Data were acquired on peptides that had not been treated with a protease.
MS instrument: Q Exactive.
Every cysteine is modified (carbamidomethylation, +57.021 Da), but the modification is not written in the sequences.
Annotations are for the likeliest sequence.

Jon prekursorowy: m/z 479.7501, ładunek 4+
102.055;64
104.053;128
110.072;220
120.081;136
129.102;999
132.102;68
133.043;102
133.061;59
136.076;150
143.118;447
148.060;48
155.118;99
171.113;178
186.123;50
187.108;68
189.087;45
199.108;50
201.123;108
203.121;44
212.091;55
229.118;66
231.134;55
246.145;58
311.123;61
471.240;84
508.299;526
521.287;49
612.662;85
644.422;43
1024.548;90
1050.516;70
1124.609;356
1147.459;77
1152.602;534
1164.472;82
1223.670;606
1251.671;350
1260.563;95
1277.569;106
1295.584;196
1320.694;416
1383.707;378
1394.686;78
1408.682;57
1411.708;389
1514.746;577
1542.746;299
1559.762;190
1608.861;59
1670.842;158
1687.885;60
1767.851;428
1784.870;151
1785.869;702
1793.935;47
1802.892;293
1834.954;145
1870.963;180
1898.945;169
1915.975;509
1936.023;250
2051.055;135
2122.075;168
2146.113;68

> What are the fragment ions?
- 132.102: y1
- 246.145: y2
- 1408.682: y11
- 1802.892: y14
- 186.123: b3(2+)
- 508.299: b4
- 1024.548: b8
- 1152.602: b9
- 1251.671: b10
- 1411.708: b11
- 471.240: b11(3+)
- 1542.746: b12
- 1670.842: b13
- 1784.870: b14
- 229.118: y2-NH3
- 1785.869: y14-NH3
- 1394.686: b11-NH3
- 1767.851: b14-NH3
- 1124.609: a9
- 1223.670: a10
- 1383.707: a11
- 1514.746: a12
- 1915.975: parent
- 104.053: immonium M
- 110.072: immonium H
- 133.043: immonium C(cam)

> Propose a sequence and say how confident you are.
IRTHISRCQVCMKNL
Confidence: 0.99
Alternative assignments: none close

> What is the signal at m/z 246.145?
The ion observed at m/z 246.145 is y2. It represents the last 2 residues (NL), charge 1+.